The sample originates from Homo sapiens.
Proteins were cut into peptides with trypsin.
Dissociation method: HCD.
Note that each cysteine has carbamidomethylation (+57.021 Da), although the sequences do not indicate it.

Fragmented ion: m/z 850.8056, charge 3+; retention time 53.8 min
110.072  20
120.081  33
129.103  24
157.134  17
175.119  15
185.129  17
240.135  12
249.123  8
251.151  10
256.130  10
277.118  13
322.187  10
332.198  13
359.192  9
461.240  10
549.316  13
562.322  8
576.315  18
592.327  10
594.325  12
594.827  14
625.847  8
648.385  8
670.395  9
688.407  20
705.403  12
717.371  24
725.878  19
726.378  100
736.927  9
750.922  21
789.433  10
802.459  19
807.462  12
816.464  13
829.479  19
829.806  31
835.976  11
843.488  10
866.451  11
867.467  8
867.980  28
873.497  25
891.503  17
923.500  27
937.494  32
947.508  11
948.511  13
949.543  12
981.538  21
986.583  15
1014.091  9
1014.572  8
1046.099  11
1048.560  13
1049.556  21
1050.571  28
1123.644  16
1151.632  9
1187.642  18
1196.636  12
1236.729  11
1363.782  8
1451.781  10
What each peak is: 175.119 is y1 | 322.187 is y2 | 549.316 is y5 | 648.385 is y6 | 866.451 is y8 | 937.494 is y9 | 1050.571 is y10 | 1187.642 is y11 | 594.325 is y11^2+ | 867.980 is y16^2+ | 981.538 is y18^2+ | 789.433 is y21^3+ | 185.129 is b2 | 332.198 is b3 | 461.240 is b4 | 688.407 is b6 | 816.464 is b7 | 1014.572 is b9 | 1151.632 is b10 | 576.315 is b10^2+ | 625.847 is b11^2+ | 1363.782 is b12 | 750.922 is b13^2+ | 807.462 is b14^2+ | 802.459 is y8-CH4SO | 873.497 is y9-CH4SO | 986.583 is y10-CH4SO | 1123.644 is y11-CH4SO | 562.322 is y11-CH4SO^2+ | 1236.729 is y12-CH4SO | 835.976 is y16-CH4SO^2+ | 923.500 is y17-NH3^2+ | 949.543 is y18-CH4SO^2+ | 670.395 is b6-H2O | 1049.556 is b20-H2O^2+ | 157.134 is a2 | 829.479 is parent-CH4SO^3+ | 249.123 is int. FE-CO | 251.151 is int. IH | 277.118 is int. FE | 110.072 is immonium H | 120.081 is immonium F | 594.827 is y11^2+ isotope | 829.806 is parent-CH4SO^3+ isotope
Call: ALFEKVQPTHVIHLAAM(ox)VGGLFR
Probability correct: 0.99
Other possibilities: none close
PTMs: oxidation on M17; Matched intensity: 67%; Bond coverage: 17 of 22; Protein's organism: Homo sapiens; Observed mass: 2549.395 Da; Order taken from the database: A1-L2, P8-T9, A16-M17, G19-L21